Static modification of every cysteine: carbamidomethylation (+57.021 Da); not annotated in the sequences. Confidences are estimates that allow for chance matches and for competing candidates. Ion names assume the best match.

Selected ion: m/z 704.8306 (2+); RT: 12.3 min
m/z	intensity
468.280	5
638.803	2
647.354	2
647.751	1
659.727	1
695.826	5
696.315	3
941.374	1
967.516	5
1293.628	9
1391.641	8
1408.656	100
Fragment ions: 468.280 -> y3 | 967.516 -> y8 | 1293.628 -> y12 | 941.374 -> b10 | 638.803 -> y12-NH3^2+ | 695.826 -> p-H2O^2+ | 696.315 -> p-NH3^2+ | 1408.656 -> p
Match: DGGPDAAEIDHRR (90%)
Modifications: none; Mass error: -1.7 ppm; Bonds covered: 3 of 12; Residues the ladder does not order: G2-D5, A6-D10, H11-R13

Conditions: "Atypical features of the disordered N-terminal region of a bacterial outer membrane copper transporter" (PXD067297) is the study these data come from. Species sampled: Caulobacter vibrioides NA1000. Sample conditions: strain: NA1000; medium: PYE. Protease used: trypsin. Instrument | timsTOF Pro.